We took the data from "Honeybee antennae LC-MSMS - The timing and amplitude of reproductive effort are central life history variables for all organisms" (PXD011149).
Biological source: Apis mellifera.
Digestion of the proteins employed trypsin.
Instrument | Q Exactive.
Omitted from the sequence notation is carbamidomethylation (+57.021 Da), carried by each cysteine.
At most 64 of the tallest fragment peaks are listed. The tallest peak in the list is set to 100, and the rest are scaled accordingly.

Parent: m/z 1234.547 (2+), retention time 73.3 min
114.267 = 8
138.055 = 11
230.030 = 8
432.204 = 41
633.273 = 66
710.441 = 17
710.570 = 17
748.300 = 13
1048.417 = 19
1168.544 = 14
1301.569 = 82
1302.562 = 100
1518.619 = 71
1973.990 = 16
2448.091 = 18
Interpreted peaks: y(3) (432.20) | y(5) (633.27) | y(6) (748.30) | y(8) (1048.42) | y(11) (1301.57) | y(13) (1518.62) | y(11) M+1 (1302.56)
Top candidate: LVTCFESLGCPGVNWDSNPCR
Reliability: 90%
Alternative assignments: none
PTMs: only the fixed ones
Molecular formula: C104H158N30O34S3
Calculated monoisotopic mass: 2467.0719 Da
Intensity explained: 78%
Cleavages seen: 6 of 20
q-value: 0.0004
Precursor neutral mass: 2467.079 Da